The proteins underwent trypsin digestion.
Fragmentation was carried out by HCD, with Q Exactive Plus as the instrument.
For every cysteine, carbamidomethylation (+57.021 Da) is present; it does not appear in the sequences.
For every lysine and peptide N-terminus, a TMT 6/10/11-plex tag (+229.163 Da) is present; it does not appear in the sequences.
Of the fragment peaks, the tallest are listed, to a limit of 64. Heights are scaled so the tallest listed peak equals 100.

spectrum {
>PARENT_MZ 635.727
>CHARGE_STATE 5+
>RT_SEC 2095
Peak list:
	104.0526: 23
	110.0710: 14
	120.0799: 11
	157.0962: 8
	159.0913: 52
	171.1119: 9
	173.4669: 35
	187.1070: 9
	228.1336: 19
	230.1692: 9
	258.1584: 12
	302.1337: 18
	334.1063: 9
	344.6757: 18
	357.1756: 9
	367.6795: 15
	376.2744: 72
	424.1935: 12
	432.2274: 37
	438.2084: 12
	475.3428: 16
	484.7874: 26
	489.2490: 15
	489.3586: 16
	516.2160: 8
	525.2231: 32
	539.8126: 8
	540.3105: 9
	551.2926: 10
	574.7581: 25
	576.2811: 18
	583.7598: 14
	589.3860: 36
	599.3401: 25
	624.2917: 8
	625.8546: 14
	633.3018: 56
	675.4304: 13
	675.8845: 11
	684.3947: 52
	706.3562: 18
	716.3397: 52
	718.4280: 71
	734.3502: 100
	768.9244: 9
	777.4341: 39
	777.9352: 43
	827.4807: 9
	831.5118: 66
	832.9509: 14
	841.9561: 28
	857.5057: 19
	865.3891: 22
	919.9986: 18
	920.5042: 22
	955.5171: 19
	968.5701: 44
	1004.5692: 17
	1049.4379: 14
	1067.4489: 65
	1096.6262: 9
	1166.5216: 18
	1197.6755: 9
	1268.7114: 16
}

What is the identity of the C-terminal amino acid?
Lysine (K)

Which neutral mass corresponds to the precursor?
In daltons, 3173.599, from (m/z − 1.00728) × 5.

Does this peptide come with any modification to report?
Yes. To report: deamidation on N2.

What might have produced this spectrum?
SN[+0.9840]GSGTMSDVVAGVEWVATQHLENVK (0.98)

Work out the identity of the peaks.
104.0526 -> imm(M), 110.0710 -> imm(H), 157.0962 -> GV internal, 159.0913 -> imm(W), 171.1119 -> VA internal, 228.1336 -> VAG internal, 230.1692 -> cleaved tag, 302.1337 -> SDV internal, 334.1063 -> MSD internal, 357.1756 -> LEN internal, 376.2744 -> y1, 432.2274 -> b2, 438.2084 -> ATQH internal, 475.3428 -> y2, 484.7874 -> y6²⁺, 489.2490 -> b3, 539.8126 -> y7-H2O²⁺, 540.3105 -> y7-H2O²⁺ M+1, 576.2811 -> b4, 589.3860 -> y3, 599.3401 -> y8²⁺, 625.8546 -> y9-H2O²⁺, 633.3018 -> b5, 675.8845 -> y10-NH3²⁺, 684.3947 -> y10²⁺, 706.3562 -> a6, 716.3397 -> b6-H2O, 718.4280 -> y4, 734.3502 -> b6, 768.9244 -> y11-NH3²⁺, 777.4341 -> y11²⁺, 777.9352 -> y11²⁺ M+1, 831.5118 -> y5, 832.9509 -> y12-H2O²⁺, 841.9561 -> y12²⁺, 865.3891 -> b7, 919.9986 -> y14²⁺, 920.5042 -> y14²⁺ M+1, 955.5171 -> y15²⁺, 968.5701 -> y6, 1049.4379 -> b9-H2O, 1067.4489 -> b9, 1096.6262 -> y7, 1166.5216 -> b10, 1197.6755 -> y8, 1268.7114 -> y9

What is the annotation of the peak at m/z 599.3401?
m/z: 599.3401 | Ion: y8²⁺ | Description: the last 8 residues (TQHLENVK), charge 2+

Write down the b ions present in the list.
b2, b3, b4, b5, b6, b7, b9 and b10.

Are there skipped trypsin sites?
None present.

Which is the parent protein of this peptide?
Serine-type endopeptidase-like protein (CTHT_0008160, G0RZZ4, Chaetomium thermophilum), residues 252 to 277.